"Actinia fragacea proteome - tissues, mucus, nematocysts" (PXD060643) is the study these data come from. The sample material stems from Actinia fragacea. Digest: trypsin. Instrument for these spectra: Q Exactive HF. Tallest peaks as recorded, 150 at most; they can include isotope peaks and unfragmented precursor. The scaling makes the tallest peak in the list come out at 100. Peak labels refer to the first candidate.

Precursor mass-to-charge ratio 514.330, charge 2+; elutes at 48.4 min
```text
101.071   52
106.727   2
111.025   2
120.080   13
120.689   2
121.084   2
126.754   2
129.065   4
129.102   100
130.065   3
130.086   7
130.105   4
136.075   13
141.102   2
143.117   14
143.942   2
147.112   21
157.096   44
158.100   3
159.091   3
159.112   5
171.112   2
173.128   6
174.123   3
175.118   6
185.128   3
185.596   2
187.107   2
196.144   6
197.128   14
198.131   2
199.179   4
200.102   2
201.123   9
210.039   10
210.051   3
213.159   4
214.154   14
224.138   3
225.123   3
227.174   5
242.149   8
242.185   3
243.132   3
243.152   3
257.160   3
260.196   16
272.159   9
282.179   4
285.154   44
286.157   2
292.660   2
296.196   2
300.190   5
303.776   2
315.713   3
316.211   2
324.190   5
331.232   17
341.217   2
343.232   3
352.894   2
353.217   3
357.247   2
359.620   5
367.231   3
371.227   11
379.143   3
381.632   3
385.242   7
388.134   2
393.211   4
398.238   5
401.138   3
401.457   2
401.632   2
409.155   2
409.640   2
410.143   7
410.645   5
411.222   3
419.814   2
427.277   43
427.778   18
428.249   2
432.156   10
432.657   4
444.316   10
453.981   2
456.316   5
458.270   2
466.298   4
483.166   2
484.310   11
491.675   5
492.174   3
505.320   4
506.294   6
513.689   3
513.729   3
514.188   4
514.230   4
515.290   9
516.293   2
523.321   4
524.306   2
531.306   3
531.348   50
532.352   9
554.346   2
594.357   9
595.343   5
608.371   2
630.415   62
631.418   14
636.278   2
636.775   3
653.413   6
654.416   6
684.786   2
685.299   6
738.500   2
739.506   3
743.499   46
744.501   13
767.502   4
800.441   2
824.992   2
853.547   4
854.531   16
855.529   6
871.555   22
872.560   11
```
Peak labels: 101.071 imm. Q, 129.102 a2, 130.086 y1-NH3, 130.105 a2 13C, 147.112 y1, 157.096 b2, 158.100 b2 13C, 159.112 internal-VS-CO, 173.128 internal-SL-CO, 185.128 internal-LA, 187.107 internal-VS, 201.123 internal-SL, 213.159 internal-IV, 214.154 internal-QI-CO, 242.149 internal-QI, 242.185 y2-H2O, 243.152 internal-QI 13C, 257.160 a3, 260.196 y2, 272.159 internal-SLA, 282.179 internal-IVS-H2O, 285.154 b3, 286.157 b3 13C, 300.190 internal-IVS, 315.713 y6++, 316.211 y6++ 13C, 331.232 y3, 341.217 internal-VQI, 371.227 internal-VSLA, 385.242 internal-SLAI, 398.238 b4, 427.277 y8-H2O++, 427.778 y8-H2O++ 13C, 428.249 internal-QIVS, 444.316 y4, 505.320 precursor-H2O++, 531.348 y5, 532.352 y5 13C, 630.415 y6, 631.418 y6 13C, 743.499 y7, 744.501 y7 13C, 853.547 y8-H2O, 854.531 y8-NH3, 855.529 y8-NH3 13C, 871.555 y8, 872.560 y8 13C
Possible sequences:
1. GVQIVSLAIK | almost certain
Modified residues: none; Backbone bonds with an ion: 8 of 9; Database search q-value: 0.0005; From protein: Uncharacterized protein LOC116296661 (LOC116296661, A0A6P8I7A6); Location: 74-83; Measured neutral mass: 1026.645 Da; Residues the ladder does not order: G1-V2